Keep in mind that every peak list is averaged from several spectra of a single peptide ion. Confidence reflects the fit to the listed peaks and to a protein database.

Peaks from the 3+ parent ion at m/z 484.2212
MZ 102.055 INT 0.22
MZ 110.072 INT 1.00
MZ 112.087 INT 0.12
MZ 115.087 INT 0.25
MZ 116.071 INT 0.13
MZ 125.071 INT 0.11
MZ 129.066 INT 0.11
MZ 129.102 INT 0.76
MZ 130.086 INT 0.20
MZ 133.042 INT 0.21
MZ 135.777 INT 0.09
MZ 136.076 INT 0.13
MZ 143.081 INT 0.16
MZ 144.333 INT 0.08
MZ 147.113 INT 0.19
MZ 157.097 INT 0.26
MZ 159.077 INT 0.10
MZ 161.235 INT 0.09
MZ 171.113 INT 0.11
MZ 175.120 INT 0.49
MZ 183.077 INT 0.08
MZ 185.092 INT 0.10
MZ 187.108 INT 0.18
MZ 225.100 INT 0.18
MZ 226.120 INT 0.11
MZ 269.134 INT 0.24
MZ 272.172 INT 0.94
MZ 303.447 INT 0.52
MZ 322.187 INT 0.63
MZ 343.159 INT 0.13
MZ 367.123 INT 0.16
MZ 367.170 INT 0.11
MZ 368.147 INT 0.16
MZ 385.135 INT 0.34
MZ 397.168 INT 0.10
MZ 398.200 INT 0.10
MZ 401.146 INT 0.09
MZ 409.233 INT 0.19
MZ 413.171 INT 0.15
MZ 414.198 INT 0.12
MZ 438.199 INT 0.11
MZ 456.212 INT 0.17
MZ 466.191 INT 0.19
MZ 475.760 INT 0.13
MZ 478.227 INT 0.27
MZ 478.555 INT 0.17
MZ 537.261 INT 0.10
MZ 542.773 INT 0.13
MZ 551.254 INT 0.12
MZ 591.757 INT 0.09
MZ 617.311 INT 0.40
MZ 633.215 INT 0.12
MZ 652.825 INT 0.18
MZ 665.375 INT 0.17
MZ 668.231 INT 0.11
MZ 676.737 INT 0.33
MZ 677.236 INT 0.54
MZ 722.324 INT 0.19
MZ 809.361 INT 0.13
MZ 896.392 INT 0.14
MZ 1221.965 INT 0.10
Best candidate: HSMKASSGNNDFR
Est. probability: 99%
Mods: none | Elemental formula: C58H91N21O21S | Calculated monoisotopic mass: 1449.6419 Da | Matched intensity: 29%
Labelled peaks: y1 = 175.120; y2 = 322.187; y4 = 551.254; y6 = 722.324; y7 = 809.361; y8 = 896.392; b2 = 225.100; b5-H2O = 537.261; b5-H2O++ = 269.134; parent-H2O+++ = 478.227; parent-NH3+++ = 478.555; internal GNND = 401.146; imm H = 110.072; imm R-NH3 = 112.087

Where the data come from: The sample is from Escherichia coli. The data were collected using HCD fragmentation.